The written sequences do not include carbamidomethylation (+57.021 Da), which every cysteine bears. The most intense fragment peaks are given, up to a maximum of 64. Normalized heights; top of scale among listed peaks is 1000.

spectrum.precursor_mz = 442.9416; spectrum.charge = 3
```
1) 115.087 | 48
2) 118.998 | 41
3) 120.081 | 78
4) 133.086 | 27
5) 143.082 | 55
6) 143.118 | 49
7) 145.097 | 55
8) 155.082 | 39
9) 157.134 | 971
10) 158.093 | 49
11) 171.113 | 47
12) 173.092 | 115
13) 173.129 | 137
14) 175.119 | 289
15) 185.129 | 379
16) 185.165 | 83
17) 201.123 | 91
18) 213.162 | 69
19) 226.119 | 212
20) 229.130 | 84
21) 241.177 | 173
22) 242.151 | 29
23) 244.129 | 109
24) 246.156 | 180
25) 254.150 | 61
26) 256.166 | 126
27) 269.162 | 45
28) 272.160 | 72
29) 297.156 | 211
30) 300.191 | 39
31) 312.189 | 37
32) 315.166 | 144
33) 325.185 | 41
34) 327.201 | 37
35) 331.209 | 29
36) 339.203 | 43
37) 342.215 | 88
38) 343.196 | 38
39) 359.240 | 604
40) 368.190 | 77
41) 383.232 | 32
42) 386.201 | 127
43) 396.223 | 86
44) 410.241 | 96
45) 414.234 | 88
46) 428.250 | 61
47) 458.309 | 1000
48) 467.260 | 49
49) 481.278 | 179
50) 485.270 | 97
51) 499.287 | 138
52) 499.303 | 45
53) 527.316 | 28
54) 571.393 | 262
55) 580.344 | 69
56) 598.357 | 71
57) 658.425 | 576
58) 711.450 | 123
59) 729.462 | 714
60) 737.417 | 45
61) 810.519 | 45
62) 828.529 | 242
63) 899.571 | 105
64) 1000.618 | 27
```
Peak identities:
y6: 729.46
y8: 899.57
y9: 1000.62
b3: 327.20
b4: 428.25
b5: 485.27
b6: 598.36
b4-H2O: 410.24
b5-H2O: 467.26
b6-H2O: 580.34
imm F: 120.08
Top candidate: NVITGLIKPPFK
Posterior probability: 0.80

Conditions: Organisms in this study: Chlamydomonas reinhardtii and Saccharomyces cerevisiae. Sample details: material: cell lysate; medium: full medium with 2% glucose; extract: GFP-Trap co-immunoprecipitation, on-bead tryptic digest. Digestion: trypsin. Acquisition was done on Q Exactive HF. Note that fragments of known charge are reported as if singly charged.